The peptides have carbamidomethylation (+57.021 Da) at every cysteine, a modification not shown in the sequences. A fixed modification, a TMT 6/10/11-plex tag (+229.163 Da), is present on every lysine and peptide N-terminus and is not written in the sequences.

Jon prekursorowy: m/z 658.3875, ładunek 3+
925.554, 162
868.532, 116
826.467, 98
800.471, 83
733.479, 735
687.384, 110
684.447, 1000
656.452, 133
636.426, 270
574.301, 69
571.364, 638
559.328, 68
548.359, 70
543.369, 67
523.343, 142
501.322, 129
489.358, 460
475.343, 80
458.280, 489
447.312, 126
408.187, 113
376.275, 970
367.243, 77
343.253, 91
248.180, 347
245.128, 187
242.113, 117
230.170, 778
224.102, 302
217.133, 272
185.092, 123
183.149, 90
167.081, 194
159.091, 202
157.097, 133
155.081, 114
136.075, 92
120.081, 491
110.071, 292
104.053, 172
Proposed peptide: LDLLPSGPSMPFIK
ID confidence: 0.99
Elemental formula: C87[13C]8H155N17[15N]2O23S; Calculated mass: 1972.1473 Da; Explained intensity: 79%; Backbone bonds with an ion: 10 of 13; Source protein: Mediator of RNA polymerase II transcription subunit 13 (Med13, Q5SWW4); Protein positions: 947-960; Protein's organism: Mus musculus; Observed mass: 1972.141 Da; Residues the ladder does not order: P5-S6, P8-M10
Peak labels:
mz,ion
104.053,imm. M
120.081,imm. F
155.081,int(GP)
157.097,int(PS-CO)
167.081,int(PS-H2O)
185.092,int(PS)
217.133,int(PF-CO)
224.102,int(PSG-H2O)
230.170,intact tag
242.113,int(PSG)
245.128,int(PF)
343.253,b1
367.243,y4 2+
376.275,y1
458.280,b2
489.358,y2
543.369,a3
571.364,b3
636.426,y3
656.452,a4
684.447,b4
733.479,y4
868.532,b6
925.554,b7

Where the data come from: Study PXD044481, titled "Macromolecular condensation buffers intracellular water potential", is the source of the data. The sample was obtained from Mus musculus. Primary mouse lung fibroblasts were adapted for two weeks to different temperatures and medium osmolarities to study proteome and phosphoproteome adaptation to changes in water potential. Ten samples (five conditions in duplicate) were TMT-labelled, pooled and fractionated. Sample details: material: primary lung fibroblasts; tmt channels: control, hypoosmotic, hyperosmotic, low temperature, high temperature (duplicates) mixed in one run. Protein cleavage by trypsin. Mass spectrometer Q Exactive, fragmentation HCD.